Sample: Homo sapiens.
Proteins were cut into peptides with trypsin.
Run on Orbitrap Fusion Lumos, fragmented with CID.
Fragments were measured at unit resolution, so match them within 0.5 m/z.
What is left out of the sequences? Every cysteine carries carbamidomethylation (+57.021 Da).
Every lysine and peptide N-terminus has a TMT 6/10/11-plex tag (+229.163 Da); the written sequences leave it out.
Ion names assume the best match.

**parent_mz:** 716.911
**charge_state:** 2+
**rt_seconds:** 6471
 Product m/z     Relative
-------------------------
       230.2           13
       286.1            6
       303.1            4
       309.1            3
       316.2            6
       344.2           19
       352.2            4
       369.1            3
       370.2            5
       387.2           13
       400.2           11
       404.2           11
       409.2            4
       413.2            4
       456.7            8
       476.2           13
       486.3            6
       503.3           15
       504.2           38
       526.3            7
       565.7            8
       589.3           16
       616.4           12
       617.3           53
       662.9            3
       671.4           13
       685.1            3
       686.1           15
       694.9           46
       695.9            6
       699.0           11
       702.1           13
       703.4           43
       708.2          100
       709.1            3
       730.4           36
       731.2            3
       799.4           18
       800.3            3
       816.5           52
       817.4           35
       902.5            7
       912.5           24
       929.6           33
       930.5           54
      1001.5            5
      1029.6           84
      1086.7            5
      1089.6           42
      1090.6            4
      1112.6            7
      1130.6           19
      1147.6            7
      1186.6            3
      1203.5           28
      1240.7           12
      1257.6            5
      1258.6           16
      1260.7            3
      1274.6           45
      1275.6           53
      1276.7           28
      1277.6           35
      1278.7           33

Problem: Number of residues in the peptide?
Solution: It contains 10 residues.

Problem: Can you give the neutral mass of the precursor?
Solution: First m/z − 1.00728, then × 2: 1431.807 Da.

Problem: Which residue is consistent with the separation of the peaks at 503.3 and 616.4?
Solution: The gap comes to 113.1. The residue that fits is leucine or isoleucine (L/I), residue mass 113.1.

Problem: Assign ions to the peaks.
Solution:
y2	303.1
y3	404.2
y4	503.3
y5	616.4
y6	703.4
y6^2	352.2
y7	816.5
y8	929.6
y9	1089.6
b1	344.2
b2	504.2
b3	617.3
b4	730.4
b6	930.5
b7	1029.6
b8	1130.6
b9	1258.6
y2-NH3	286.1
y3-NH3	387.2
b8-H2O	1112.6
b9-H2O	1240.7
a1	316.2
a2	476.2
a3	589.3
a6	902.5
a7	1001.5
b5-H2O or y7-NH3	799.4
b6-H2O or y8-NH3	912.5
p-H2O^2	708.2
y9+i	1090.6

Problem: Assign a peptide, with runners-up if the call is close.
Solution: {"NCIISLVTQR": "secure, 99%"}

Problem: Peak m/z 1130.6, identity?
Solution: m/z 1130.6 = b8; the first 8 residues (NCIISLVT), charge 1+.